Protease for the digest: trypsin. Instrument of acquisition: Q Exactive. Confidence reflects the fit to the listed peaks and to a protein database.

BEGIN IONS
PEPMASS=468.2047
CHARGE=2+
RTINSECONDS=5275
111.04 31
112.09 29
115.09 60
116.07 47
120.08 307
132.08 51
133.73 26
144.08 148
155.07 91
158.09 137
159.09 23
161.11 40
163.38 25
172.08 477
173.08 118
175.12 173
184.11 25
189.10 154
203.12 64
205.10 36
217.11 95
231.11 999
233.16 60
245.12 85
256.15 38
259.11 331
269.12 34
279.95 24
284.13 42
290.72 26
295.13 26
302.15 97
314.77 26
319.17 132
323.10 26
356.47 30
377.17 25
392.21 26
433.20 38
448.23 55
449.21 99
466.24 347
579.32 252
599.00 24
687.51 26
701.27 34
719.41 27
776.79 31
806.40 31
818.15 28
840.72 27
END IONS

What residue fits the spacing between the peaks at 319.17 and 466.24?
The gap comes to 147.07. The residue that fits is phenylalanine (F), residue mass 147.07.

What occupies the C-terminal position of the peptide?
Arginine, R.

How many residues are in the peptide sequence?
Length: 7 residues.

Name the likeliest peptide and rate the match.
1. (ac)-S(ph)FLFGSR 99%

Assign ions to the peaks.
immonium R-17 (112.09), immonium F (120.08), y1-17 (158.09), y1 (175.12), y2-17 (245.12), b2-98 (259.11), y3-17 (302.15), y3 (319.17), y4-18 (448.23), y4-17 (449.21), y4 (466.24), y5 (579.32)

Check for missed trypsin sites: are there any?
No missed cleavages.